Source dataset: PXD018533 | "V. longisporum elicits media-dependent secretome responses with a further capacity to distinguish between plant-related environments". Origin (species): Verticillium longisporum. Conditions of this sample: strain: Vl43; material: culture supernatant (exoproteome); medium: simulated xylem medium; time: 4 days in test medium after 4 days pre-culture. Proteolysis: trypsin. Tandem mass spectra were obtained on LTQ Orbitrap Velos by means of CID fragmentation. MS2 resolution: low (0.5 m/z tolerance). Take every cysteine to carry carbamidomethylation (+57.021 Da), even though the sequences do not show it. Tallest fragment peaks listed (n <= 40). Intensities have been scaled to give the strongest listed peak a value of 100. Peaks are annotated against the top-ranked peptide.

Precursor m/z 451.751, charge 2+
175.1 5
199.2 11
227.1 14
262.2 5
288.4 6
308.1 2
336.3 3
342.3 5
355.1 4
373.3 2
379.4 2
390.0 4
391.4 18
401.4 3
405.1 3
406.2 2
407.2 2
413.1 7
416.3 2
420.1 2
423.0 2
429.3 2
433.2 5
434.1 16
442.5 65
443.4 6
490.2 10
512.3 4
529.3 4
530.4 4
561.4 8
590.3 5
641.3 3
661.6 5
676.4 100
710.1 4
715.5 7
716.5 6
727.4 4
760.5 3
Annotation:
175.1 → y1
262.2 → y2
391.4 → y3
490.2 → y4
561.4 → y5
676.4 → y6
227.1 → b2
342.3 → b3
512.3 → b5
641.3 → b6
199.2 → a2
442.5 → precursor-H2O²⁺
Ranked matches:
1. LIDAVESR, probability 99%
Mods: none | Elemental formula: C38H67N11O14 | Theoretical neutral mass: 901.4869 Da | Cleavages seen: 6 of 7 | Specificity: one end was not made by the enzyme | Residues whose order the peaks leave open: none